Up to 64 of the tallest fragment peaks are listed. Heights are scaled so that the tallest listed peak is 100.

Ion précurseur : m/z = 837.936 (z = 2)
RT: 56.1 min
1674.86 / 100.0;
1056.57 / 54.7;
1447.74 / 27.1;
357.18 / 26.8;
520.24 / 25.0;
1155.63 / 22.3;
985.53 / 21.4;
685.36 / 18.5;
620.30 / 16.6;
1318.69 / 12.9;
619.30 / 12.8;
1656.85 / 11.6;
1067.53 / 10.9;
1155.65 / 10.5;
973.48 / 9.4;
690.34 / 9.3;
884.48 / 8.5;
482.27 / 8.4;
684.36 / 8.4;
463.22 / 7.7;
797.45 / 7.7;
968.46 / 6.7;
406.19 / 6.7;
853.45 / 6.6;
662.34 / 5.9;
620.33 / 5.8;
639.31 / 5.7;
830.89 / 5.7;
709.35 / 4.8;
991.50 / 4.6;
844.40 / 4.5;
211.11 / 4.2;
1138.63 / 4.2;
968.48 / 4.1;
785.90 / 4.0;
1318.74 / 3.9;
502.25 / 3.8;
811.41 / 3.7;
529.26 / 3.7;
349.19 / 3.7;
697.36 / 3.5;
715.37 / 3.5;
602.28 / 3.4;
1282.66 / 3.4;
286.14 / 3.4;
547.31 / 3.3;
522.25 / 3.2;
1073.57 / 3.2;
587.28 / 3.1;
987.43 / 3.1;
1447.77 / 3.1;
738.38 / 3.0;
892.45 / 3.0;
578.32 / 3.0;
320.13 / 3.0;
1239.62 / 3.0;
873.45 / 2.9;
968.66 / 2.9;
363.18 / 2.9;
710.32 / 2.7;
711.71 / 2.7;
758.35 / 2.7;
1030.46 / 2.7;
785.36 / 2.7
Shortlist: {"NLEYVATSIHEAVTK": "99%"}
PTMs: none
Formula: C74H119N19O25
Theoretical neutral mass: 1673.8625 Da
Bond coverage: 9 of 14
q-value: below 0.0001
Organism: Bos taurus
Fragment assignments:
b3	357.18
b4	520.24
y5	547.31
y11(2+)	578.32
b5-NH3	602.28
b5	619.30
b11-H2O(2+)	620.30
a6	662.34
y6	684.36
b6	690.34
y13-H2O(2+)	715.37
y7	797.45
y8	884.48
y9-NH3	968.48
b9-H2O	973.48
y9	985.53
b9	991.50
y10	1056.57
y11	1155.63
y12	1318.69
y13	1447.74
precursor	1674.86

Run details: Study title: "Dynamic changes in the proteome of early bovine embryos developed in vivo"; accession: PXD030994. The sample was taken from Bos taurus. Protein cleavage by trypsin. Data acquired on timsTOF Pro.